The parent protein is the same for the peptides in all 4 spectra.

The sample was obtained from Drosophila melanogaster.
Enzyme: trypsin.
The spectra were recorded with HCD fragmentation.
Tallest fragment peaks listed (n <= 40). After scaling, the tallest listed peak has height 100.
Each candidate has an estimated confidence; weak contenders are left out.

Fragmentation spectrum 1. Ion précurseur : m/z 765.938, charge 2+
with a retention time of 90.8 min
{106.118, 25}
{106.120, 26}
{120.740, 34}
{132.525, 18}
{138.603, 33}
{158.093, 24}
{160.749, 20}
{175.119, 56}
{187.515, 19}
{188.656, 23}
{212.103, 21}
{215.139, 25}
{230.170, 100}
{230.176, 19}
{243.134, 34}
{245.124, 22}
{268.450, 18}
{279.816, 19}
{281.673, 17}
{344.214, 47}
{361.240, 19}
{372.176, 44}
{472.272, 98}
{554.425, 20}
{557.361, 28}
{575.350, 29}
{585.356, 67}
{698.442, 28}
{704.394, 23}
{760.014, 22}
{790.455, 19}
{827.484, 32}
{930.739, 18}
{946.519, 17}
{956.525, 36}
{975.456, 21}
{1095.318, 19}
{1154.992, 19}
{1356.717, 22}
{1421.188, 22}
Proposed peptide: [TMT6plex]-NQILEELLSSR [99%]
Peak identities:
  175.12 y1
  575.35 y5
  704.39 y6
  946.52 y8
  344.21 b1
  472.27 b2
  585.36 b3
  698.44 b4
  827.48 b5
  956.53 b6
  158.09 y1-NH3
  245.12 y2-NH3
  557.36 a3
  215.14 int LE-CO
  243.13 int LE
  372.18 int LEE
  230.17 cleaved tag

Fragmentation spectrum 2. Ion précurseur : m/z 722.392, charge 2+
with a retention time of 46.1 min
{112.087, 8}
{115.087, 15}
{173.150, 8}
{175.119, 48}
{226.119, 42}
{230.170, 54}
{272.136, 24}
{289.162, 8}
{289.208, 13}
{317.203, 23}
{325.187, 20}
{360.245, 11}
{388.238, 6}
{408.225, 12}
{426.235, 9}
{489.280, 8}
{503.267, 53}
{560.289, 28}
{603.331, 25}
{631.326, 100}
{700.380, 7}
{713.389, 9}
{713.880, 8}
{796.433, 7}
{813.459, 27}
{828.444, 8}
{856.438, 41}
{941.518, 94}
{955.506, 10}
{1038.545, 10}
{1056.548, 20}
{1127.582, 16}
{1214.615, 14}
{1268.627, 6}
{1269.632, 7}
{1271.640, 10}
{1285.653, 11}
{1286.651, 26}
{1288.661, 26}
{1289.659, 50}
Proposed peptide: [TMT6plex]-SADGAPQVTVNR [99%]
Peak identities:
  175.12 y1
  289.16 y2
  489.28 y4
  813.46 y7
  941.52 y9
  1127.58 y11
  317.20 b1
  388.24 b2
  503.27 b3
  560.29 b4
  631.33 b5
  856.44 b7
  955.51 b8
  1056.55 b9
  272.14 y2-NH3
  796.43 y7-NH3
  1038.55 b9-H2O
  289.21 a1
  360.25 a2
  603.33 a5
  828.44 a7
  713.39 p-H2O++
  713.88 p-NH3++
  226.12 int PQ
  325.19 int PQV
  426.24 int PQVT
  112.09 R-NH3 immonium
  230.17 cleaved tag

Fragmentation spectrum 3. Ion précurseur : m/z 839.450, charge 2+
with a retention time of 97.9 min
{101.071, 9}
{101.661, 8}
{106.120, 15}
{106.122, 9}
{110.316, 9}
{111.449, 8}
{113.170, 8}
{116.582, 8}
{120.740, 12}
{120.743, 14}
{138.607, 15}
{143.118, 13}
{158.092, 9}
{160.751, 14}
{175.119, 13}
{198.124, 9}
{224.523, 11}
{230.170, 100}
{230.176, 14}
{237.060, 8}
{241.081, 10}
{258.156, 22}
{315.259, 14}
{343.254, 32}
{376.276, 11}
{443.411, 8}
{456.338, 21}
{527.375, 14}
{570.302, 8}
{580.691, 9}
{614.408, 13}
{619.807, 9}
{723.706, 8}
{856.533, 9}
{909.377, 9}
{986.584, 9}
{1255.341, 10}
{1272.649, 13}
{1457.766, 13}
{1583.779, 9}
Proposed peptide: [TMT6plex]-ILASLEEELEM[Oxidation]R [99%]
Peak identities:
  175.12 y1
  343.25 b1
  456.34 b2
  527.38 b3
  614.41 b4
  856.53 b6
  158.09 y1-NH3
  258.16 y2-CH4SO
  315.26 a1
  230.17 cleaved tag

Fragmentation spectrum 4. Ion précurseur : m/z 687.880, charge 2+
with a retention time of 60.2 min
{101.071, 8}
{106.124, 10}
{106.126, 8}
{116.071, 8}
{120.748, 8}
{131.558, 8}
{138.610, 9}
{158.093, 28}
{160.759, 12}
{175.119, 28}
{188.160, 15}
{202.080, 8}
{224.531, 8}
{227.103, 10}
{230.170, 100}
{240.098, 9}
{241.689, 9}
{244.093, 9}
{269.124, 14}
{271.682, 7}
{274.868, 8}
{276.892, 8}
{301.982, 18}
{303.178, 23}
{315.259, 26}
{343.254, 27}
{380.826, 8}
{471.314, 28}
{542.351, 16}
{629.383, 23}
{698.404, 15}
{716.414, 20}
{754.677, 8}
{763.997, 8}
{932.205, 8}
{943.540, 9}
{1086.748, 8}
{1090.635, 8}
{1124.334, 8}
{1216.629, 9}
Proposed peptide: [TMT6plex]-LQASSLNEQR [99%]
Peak identities:
  175.12 y1
  303.18 y2
  343.25 b1
  471.31 b2
  542.35 b3
  629.38 b4
  716.41 b5
  943.54 b7
  158.09 y1-NH3
  698.40 b5-H2O
  315.26 a1
  244.09 int NE
  101.07 Q immonium
  230.17 cleaved tag

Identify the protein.
EG:BACR25B3.9 protein (Klp3A, Q9XZ29).

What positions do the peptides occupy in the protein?
SADGAPQVTVNR (34-45), ILASLEEELEMR (822-833), LQASSLNEQR (883-892), NQILEELLSSR (962-972).

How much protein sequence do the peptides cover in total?
4% (45 of 1212 residues).